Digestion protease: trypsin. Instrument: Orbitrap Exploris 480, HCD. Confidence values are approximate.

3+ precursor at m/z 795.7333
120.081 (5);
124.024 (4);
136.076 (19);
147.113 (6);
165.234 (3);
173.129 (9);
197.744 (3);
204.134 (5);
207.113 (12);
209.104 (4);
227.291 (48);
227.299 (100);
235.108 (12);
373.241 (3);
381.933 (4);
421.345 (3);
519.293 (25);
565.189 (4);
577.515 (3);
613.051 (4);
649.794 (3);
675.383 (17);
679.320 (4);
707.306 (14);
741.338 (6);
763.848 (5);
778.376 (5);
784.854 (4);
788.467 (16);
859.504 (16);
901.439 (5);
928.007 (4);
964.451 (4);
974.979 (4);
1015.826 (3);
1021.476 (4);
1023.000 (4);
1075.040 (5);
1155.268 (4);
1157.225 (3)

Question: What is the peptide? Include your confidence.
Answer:
1. AHLGDLNQDGYNDIAIGVPFAGK, high, 99%

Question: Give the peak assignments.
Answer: 147.113 is y1 | 204.134 is y2 | 519.293 is y5 | 675.383 is y7 | 788.467 is y8 | 859.504 is y9 | 209.104 is b2 | 964.451 is b9 | 1021.476 is b10 | 649.794 is b12++ | 707.306 is b13++ | 763.848 is b14++ | 120.081 is imm. F | 136.076 is imm. Y

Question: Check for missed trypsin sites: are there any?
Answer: Count: 0.

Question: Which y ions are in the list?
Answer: y1, y2, y5, y7, y8 and y9.